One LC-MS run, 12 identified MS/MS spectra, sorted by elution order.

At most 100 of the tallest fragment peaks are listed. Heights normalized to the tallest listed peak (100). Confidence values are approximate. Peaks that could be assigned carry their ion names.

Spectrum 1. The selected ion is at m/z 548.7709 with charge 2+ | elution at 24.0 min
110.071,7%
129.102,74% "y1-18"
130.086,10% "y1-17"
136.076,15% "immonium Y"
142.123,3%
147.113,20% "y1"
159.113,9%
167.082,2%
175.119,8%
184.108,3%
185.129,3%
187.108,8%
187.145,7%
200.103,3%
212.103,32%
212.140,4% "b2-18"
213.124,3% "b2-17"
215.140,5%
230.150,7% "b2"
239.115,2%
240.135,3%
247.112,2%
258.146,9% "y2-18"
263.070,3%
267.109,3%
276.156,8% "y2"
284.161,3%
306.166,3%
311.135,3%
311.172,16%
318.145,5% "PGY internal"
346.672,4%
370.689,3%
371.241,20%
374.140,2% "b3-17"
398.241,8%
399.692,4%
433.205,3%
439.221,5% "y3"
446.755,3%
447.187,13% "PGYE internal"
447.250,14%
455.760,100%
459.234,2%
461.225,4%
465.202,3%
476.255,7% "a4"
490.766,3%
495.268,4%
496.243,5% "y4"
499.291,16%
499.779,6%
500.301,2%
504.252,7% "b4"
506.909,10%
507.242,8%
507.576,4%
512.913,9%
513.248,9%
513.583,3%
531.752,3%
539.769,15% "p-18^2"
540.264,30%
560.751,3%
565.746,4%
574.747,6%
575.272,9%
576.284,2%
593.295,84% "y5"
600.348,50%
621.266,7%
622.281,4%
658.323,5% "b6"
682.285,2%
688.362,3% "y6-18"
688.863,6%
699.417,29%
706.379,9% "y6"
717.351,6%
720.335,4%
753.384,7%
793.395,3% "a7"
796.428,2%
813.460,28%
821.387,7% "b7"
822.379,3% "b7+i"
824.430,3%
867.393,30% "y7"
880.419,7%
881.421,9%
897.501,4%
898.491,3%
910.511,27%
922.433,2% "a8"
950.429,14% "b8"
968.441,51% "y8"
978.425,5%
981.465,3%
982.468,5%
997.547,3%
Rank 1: KTC[+58.0055]IPGYEK (highly likely, 90%)
Species: Mus musculus

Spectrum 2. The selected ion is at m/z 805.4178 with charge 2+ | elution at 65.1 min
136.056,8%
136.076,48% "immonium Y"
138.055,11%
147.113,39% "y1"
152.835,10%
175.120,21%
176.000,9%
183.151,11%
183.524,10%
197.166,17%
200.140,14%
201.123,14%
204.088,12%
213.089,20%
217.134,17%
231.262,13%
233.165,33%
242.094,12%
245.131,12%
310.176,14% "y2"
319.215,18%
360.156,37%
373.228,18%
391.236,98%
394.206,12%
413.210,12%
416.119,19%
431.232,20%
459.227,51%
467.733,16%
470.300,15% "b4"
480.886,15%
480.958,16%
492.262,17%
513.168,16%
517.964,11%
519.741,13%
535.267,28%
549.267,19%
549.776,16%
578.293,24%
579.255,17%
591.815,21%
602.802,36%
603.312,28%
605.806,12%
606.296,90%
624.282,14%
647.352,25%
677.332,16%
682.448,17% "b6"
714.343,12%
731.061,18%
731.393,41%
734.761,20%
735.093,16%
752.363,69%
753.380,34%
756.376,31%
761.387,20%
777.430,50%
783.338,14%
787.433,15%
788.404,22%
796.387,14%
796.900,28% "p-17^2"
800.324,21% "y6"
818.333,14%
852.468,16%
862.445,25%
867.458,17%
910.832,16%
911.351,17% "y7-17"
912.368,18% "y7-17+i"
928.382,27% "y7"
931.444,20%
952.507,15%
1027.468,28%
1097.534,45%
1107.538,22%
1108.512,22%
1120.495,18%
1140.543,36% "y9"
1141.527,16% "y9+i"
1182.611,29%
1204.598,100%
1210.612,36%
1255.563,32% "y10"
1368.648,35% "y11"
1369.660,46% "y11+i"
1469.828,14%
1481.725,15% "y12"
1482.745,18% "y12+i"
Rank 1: KLLDLVQQSC[+58.0055]NYK (highly likely, 90%)
Species: Mus musculus

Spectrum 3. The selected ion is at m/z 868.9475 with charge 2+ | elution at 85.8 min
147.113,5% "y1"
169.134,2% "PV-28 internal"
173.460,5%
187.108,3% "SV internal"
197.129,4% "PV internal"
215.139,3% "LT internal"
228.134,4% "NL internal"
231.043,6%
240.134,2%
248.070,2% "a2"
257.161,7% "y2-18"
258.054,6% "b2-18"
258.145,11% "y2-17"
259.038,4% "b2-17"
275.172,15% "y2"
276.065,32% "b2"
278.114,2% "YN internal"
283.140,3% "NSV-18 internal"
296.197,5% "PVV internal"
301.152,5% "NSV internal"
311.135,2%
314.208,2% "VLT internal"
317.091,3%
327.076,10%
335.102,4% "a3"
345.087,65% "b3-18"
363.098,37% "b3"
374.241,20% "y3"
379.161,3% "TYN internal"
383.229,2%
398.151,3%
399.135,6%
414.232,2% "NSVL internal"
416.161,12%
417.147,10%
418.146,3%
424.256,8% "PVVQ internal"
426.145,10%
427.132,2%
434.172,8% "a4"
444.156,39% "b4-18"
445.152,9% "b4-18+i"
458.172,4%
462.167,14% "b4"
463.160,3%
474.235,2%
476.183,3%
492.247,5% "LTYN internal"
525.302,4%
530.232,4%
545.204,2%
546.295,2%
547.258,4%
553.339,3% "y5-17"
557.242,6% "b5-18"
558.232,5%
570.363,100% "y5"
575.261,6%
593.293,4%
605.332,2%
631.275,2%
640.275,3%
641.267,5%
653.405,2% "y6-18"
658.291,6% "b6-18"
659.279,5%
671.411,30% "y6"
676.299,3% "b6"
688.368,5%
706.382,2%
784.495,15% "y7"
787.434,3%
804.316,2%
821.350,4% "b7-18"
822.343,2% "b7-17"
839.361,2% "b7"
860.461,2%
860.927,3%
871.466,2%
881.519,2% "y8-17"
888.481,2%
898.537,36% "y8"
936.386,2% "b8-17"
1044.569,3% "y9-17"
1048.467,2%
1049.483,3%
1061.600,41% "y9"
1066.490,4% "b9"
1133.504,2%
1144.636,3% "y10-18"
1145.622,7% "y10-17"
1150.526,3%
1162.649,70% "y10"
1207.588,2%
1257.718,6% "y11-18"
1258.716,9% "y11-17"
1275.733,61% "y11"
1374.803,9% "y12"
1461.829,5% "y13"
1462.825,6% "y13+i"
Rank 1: C[+58.0055]NSVLTYNLTPVVQK (highly likely, 90%)
Species: Mus musculus

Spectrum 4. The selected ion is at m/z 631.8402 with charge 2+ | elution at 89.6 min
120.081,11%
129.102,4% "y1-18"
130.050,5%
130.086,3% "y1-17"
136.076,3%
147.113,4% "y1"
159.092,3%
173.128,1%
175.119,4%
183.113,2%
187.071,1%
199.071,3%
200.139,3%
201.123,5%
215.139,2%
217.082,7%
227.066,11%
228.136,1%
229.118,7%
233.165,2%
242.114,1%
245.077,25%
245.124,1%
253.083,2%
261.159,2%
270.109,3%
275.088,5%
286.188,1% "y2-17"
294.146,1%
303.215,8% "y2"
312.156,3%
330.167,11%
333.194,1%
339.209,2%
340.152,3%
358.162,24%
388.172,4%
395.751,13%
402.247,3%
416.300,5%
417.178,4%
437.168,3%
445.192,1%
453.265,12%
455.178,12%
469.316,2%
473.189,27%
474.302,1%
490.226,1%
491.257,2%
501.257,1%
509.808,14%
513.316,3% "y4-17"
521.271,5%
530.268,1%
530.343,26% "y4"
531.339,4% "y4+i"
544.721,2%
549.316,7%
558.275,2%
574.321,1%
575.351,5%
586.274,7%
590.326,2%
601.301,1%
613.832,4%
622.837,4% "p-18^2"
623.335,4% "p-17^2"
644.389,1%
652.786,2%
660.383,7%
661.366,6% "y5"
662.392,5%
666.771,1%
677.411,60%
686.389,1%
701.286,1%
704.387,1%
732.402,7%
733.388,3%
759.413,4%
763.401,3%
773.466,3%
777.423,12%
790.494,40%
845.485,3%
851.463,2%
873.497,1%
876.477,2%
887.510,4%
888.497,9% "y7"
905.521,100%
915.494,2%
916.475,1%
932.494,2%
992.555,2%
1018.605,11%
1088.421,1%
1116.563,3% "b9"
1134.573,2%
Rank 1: M[+15.9949]LNNLMLNRK (highly likely, 85%) / none of these (less likely, 15%)
Precursor mass error: +1.9 ppm
Species: Mus musculus

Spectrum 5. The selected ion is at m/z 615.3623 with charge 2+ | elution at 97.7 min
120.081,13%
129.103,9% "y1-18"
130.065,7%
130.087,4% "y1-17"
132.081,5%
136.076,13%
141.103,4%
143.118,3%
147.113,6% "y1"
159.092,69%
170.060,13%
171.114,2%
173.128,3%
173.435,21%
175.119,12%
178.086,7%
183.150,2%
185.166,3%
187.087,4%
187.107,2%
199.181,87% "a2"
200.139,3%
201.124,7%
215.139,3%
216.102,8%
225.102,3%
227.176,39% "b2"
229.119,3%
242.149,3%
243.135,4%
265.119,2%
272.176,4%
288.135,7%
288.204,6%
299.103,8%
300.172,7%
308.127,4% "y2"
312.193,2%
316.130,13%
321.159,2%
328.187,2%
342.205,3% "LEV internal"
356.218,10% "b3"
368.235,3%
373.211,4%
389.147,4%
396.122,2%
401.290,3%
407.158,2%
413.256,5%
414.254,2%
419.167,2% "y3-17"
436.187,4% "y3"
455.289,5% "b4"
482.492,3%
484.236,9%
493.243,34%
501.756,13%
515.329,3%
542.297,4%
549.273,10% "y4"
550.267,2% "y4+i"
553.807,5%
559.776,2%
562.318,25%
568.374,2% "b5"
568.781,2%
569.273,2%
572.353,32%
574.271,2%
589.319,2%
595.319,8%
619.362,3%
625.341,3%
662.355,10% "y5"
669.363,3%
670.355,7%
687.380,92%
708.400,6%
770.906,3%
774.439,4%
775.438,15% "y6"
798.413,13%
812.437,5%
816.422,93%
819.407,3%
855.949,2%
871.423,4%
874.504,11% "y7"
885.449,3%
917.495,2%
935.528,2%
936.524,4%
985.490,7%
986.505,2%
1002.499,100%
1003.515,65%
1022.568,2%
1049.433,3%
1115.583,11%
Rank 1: LLEVIILQC[+58.0055]K (highly likely, 90%)

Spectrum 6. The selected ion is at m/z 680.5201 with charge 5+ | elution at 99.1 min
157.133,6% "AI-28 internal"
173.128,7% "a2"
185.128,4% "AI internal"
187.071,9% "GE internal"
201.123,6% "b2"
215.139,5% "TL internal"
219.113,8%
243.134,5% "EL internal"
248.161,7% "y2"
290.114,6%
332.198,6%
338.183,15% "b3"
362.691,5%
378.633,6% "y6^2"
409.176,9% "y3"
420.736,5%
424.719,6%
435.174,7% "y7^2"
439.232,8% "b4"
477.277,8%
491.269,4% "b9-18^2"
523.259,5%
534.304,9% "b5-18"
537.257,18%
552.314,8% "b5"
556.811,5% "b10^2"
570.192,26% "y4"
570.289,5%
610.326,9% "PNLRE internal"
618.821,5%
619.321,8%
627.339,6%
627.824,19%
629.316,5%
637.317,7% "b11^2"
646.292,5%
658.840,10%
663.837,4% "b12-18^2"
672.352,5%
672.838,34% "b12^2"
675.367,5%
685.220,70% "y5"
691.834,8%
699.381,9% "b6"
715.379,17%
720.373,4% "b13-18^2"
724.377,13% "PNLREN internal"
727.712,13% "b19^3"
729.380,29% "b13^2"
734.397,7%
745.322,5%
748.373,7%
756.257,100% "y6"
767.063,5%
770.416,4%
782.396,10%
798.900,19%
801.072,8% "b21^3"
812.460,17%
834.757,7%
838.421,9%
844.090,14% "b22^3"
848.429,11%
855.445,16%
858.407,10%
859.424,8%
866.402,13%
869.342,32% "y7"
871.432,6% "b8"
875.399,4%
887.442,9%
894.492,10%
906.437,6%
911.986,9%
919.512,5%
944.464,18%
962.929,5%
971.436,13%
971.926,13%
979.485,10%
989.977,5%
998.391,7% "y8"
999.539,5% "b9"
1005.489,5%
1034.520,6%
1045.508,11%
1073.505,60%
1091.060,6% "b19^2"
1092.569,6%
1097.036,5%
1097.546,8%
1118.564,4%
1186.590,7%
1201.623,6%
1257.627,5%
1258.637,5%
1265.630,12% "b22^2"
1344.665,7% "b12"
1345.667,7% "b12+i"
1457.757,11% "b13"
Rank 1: SLHTLFGDKLC[+58.0055]AIPNLRENYGELADC[+58.0055]C[+58.0055]TK (highly likely, 90%)
Species: Mus musculus

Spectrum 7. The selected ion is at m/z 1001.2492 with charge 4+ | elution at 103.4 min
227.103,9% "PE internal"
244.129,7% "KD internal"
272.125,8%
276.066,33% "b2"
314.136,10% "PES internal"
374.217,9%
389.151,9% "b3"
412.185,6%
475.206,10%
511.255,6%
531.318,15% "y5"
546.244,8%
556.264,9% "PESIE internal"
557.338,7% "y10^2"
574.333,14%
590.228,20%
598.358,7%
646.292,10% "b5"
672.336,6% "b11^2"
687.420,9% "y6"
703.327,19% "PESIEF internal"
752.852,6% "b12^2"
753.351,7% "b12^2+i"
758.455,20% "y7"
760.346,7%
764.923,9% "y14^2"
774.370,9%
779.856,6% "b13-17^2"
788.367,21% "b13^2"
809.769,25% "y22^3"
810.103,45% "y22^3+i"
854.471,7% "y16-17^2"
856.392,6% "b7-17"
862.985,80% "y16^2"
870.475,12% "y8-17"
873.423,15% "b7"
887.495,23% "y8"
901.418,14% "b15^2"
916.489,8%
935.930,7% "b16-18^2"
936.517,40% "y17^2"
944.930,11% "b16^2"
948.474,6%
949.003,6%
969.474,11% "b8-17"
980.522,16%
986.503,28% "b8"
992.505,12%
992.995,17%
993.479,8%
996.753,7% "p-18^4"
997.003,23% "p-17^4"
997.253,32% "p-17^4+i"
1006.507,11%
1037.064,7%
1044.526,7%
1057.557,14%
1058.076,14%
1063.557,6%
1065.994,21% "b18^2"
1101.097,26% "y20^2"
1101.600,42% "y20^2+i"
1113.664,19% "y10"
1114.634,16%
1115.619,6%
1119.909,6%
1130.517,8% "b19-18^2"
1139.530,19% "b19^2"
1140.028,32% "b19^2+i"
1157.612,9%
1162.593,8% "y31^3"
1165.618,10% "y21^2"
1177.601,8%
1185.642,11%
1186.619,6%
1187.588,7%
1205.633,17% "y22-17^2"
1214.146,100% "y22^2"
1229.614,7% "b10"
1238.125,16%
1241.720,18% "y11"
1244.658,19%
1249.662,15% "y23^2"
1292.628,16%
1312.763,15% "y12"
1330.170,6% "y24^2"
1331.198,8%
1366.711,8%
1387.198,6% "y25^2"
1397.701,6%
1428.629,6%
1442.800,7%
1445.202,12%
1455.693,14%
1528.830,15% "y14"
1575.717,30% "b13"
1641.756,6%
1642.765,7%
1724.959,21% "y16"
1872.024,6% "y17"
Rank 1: C[+58.0055]NLKENLLKDNC[+58.0055]APESIEFPVSEAQILEARPLSSK (highly likely, 90%)
Species: Mus musculus

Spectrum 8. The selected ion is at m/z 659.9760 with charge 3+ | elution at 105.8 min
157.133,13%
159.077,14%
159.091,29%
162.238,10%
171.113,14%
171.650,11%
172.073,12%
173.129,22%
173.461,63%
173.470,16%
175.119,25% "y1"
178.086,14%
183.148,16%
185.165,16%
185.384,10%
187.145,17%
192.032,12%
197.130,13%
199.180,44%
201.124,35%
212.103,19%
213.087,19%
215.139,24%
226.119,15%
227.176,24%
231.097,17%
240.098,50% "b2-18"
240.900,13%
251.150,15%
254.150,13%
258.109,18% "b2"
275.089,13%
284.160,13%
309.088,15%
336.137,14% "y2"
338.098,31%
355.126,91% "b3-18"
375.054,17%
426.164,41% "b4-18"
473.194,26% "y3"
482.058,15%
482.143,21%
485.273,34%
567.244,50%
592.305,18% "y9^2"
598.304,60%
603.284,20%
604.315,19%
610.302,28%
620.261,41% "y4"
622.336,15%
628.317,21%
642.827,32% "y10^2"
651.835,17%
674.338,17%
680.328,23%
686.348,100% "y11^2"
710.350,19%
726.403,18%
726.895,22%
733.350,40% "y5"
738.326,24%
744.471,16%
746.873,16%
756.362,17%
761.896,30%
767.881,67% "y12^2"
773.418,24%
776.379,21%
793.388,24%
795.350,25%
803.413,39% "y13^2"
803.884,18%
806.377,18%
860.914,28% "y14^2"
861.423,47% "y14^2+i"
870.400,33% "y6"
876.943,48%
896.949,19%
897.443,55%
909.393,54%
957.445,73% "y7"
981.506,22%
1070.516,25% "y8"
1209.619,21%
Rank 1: EQDAYSTLLSHIFHC[+58.0055]R (highly likely, 90%)
Species: Mus musculus

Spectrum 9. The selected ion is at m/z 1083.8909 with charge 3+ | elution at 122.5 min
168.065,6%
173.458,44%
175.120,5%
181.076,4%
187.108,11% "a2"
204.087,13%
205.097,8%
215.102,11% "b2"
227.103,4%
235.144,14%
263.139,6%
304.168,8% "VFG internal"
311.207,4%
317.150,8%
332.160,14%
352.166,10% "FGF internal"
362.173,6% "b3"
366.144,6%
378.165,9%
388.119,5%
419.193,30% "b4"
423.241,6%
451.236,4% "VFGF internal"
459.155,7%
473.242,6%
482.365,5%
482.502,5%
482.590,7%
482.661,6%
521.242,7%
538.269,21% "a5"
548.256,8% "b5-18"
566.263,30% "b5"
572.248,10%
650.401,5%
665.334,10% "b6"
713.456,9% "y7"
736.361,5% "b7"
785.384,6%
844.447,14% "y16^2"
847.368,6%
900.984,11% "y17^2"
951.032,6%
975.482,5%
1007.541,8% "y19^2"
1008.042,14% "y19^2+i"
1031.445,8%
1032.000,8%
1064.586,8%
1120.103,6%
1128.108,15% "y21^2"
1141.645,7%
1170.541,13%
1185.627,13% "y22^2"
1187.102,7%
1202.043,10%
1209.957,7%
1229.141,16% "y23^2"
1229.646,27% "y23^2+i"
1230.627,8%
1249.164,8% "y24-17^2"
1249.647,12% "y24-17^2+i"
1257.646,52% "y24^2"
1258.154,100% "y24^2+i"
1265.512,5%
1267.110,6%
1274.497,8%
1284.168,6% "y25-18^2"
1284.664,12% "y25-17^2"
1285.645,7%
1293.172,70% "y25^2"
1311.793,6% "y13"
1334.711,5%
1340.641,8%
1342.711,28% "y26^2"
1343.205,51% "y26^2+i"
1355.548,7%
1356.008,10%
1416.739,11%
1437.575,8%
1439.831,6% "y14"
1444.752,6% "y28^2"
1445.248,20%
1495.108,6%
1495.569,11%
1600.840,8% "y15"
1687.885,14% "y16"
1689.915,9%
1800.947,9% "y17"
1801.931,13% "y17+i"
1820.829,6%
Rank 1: DVFGFVAGSDQLNVISC[+58.0055]QGLSQGRPGISLVK (highly likely, 90%)
Species: Mus musculus

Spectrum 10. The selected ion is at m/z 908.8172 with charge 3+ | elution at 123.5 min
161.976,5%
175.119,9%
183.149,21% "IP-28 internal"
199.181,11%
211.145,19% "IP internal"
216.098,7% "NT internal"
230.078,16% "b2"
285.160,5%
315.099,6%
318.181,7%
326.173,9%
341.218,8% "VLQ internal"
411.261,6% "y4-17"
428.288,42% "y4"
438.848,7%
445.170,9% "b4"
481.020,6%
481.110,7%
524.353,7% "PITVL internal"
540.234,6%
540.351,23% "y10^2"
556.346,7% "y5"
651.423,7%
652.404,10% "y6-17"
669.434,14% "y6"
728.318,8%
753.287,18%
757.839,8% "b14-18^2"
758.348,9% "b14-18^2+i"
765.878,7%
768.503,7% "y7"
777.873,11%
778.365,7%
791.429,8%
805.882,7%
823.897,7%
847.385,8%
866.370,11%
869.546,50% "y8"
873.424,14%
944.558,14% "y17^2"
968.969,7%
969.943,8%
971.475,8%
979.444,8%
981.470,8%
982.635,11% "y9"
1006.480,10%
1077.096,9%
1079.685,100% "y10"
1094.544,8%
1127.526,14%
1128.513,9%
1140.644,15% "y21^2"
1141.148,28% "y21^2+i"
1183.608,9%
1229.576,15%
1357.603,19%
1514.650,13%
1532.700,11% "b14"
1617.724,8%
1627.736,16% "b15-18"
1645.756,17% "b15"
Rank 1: DNNTGATYPHLNFSIPITVLQPALK (highly likely, 90%)
Precursor mass error: +0.6 ppm
Species: Mus musculus

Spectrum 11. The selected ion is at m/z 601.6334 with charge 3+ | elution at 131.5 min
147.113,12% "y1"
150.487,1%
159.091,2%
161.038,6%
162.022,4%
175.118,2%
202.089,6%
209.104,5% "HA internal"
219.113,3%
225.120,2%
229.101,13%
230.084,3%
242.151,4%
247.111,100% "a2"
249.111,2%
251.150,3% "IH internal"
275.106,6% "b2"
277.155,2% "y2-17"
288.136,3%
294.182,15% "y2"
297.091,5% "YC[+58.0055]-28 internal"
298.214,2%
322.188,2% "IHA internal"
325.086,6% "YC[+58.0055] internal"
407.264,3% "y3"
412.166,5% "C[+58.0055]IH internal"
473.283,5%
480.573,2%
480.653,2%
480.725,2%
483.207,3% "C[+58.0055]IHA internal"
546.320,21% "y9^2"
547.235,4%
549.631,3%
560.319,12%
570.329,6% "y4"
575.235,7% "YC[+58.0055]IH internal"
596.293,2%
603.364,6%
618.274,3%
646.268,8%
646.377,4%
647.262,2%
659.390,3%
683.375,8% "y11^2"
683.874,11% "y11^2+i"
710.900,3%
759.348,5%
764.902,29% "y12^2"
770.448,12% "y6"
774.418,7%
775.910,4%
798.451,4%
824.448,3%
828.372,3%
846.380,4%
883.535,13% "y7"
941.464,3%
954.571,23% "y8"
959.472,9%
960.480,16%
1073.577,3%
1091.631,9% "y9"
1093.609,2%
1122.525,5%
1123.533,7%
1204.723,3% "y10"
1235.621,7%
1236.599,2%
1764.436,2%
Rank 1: C[+58.0055]IYC[+58.0055]IHALSLYLFK (highly likely, 90%)

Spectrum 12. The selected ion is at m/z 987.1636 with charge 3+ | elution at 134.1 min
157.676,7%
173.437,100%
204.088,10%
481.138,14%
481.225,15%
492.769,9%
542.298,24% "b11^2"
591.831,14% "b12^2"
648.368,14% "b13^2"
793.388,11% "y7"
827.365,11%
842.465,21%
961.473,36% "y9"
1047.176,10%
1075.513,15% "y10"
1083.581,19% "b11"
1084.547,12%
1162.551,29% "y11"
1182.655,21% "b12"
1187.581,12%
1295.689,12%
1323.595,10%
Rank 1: LGRPSLSSEVGVIIC[+58.0055]DISNPASLDEMAK (highly likely, 90%)
Species: Mus musculus

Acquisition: Origin (species): Mus musculus. The digesting enzyme was trypsin. MS instrument: Orbitrap Fusion.